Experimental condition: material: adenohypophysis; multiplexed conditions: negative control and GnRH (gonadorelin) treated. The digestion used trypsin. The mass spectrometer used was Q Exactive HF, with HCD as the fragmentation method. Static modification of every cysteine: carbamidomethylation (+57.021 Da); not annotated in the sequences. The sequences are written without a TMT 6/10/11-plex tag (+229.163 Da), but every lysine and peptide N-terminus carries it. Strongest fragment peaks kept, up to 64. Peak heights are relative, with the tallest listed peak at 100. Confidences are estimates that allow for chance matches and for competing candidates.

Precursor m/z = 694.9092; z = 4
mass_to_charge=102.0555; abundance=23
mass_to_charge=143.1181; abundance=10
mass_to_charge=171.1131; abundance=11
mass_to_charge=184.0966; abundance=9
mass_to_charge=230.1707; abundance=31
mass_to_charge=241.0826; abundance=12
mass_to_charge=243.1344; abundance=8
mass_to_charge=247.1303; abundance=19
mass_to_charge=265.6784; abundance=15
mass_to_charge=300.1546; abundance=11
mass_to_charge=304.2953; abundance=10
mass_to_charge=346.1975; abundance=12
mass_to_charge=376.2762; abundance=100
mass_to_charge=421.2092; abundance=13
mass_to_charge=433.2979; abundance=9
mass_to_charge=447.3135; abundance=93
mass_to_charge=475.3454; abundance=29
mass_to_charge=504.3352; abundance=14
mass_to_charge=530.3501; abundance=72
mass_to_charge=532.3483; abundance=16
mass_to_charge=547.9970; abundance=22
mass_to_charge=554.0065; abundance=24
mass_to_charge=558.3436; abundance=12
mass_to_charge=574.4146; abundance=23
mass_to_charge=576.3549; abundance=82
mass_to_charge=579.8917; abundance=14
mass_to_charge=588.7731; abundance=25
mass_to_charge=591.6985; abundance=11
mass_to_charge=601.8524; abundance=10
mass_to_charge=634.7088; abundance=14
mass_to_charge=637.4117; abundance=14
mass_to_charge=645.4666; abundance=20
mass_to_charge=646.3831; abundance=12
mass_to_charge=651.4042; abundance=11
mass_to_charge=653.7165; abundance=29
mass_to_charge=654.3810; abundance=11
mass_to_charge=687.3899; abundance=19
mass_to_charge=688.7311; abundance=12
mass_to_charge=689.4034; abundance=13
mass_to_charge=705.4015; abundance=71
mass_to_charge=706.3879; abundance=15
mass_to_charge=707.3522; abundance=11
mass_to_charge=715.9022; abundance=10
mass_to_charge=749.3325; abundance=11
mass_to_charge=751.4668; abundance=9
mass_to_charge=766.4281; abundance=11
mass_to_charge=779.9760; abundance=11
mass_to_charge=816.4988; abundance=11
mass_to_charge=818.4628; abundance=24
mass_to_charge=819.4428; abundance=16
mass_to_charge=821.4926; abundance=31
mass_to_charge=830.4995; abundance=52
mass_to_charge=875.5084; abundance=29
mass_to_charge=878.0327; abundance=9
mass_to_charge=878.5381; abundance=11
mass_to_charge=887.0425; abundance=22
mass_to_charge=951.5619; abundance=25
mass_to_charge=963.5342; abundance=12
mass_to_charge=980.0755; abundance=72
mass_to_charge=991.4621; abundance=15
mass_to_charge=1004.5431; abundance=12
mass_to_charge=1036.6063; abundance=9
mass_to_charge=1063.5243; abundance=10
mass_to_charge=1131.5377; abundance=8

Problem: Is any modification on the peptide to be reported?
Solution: No, none.

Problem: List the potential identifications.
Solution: KKVDDDLGTIEGLEEAK, probability 99%

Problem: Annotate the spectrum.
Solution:
| m/z | ion |
|---|---|
| 376.28 | y1 +K |
| 447.31 | y2 +A |
| 576.35 | y3 +E |
| 705.40 | y4 +E |
| 875.51 | y6 +GL |
| 1004.54 | y7 +E |
| 579.89 | b4^2+ |
| 637.41 | b5^2+ +D |
| 751.47 | b7^2+ +DL |
| 779.98 | b8^2+ +G |
| 830.50 | b9^2+ +T |
| 554.01 | b9^3+ |
| 887.04 | b10^2+ +I |
| 591.70 | b10^3+ |
| 951.56 | b11^2+ +E |
| 634.71 | b11^3+ |
| 980.08 | b12^2+ +G |
| 653.72 | b12^3+ |
| 1036.61 | b13^2+ +L |
| 558.34 | y3-H2O |
| 687.39 | y4-H2O |
| 821.49 | b9-H2O^2+ |
| 878.03 | b10-H2O^2+ |
| 878.54 | b10-NH3^2+ |
| 143.12 | int(LG-CO) |
| 171.11 | int(LG) |
| 243.13 | int(IE) |
| 300.15 | int(IEG) |
| 102.06 | immonium E |
| 230.17 | whole tag |

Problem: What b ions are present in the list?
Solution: b4, b5, b7, b8, b9, b10, b11, b12 and b13.

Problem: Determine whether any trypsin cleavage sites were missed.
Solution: Missed cleavage count: 2; located after K1 and K2.

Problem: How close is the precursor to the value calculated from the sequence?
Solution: Using the theoretical m/z of 694.9083, one obtains an error of +1.3 ppm.